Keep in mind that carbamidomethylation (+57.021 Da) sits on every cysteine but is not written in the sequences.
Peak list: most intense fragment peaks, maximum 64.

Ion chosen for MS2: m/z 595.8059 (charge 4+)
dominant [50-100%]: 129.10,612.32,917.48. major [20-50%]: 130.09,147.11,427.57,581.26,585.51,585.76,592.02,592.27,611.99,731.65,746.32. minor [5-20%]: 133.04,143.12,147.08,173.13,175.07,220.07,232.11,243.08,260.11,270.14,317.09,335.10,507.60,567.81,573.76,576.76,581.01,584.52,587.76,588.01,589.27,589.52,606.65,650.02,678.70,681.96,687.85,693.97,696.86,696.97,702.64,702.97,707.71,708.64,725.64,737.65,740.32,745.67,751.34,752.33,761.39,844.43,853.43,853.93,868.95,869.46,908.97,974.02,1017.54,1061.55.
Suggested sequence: VCSSLPCLQRYLNRWQTAK, 90%
Error: +0.2 ppm; Backbone bonds with an ion: 6 of 18; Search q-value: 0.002; From protein: Protein purity of essence (LOC113494523, A0A7E5VK81); Position in protein: 273-291; Organism: Trichoplusia ni; Measured neutral mass: 2379.194 Da
Fragment annotation:
147.11	y1 +K
868.95	y13++
917.48	y14++ +P
611.99	y14+++
974.02	y15++ +L
1017.54	y16++ +S
678.70	y16+++
707.71	y17+++ +S
260.11	b2 +VC
129.10	y1-H2O
130.09	y1-NH3
908.97	y14-NH3++
232.11	a2
317.09	internal CSS-H2O
335.10	internal CSS
133.04	immonium C(cam)
612.32	y14+++ isotope
869.46	y13++ isotope

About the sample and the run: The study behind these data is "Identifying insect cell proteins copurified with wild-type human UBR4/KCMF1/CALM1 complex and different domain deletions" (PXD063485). Derived from Trichoplusia ni. Recorded for this sample: strain: High Five cells; material: purified recombinant human UBR4/KCMF1/CALM1 complex with copurified insect proteins; extract: HisTrap affinity and size-exclusion purification. Proteins were proteolysed with trypsin. Peptides were fragmented with HCD and the spectra were recorded on Orbitrap Exploris 480.